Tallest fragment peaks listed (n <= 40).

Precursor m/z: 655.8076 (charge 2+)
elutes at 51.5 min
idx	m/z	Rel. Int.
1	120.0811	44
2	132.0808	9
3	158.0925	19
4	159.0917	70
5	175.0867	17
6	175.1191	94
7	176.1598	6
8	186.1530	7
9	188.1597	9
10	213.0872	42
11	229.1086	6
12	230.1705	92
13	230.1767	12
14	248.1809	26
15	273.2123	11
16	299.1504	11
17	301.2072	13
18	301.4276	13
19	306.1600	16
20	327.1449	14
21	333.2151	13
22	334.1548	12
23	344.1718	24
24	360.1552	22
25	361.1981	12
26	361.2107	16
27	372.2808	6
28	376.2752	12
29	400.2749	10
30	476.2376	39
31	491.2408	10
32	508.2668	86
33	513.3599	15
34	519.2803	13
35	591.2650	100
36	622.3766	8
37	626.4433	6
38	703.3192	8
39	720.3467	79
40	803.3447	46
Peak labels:
175.1191: y1 +R
361.1981: y2 +W
508.2668: y3 +F
720.3467: y5 +PD
361.2107: b1 +[TMT6plex]-M
476.2376: b2 +D
591.2650: b3 +D
803.3447: b5 +PD
158.0925: y1-NH3
344.1718: y2-NH3
491.2408: y3-NH3
703.3192: y5-NH3
333.2151: a1
213.0872: int DP
306.1600: int FW-CO
334.1548: int FW
360.1552: int PDF
120.0811: Imm-F
159.0917: Imm-W
230.1705: intact tag
Proposed peptides:
1. [TMT6plex]-MDDPDFWR	0.99
PTMs: a TMT 6/10/11-plex tag on the N-terminus | Theoretical neutral mass: 1309.5964 Da | Share of listed intensity explained: 79% | Cleavages seen: 6 of 7 | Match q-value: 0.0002 | From protein: Ribosome biogenesis protein BOP1 (Bop1, P97452) | Location: 162-169 | Organism: Mus musculus | Measured neutral mass: 1309.601 Da | Residues whose order the peaks leave open: P4-D5

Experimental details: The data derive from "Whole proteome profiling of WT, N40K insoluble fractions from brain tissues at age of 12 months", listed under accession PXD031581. Organism of origin: Mus musculus. Sample details: run type: fraction series; material: hippocampus; time: 12 months of age; extract: RIPA-insoluble fraction (8 M urea, 2% SDS); tmt mix: wild type and N40K transgenic; fraction: 36. Digest: trypsin. How were the spectra acquired? On Q Exactive HF, using HCD.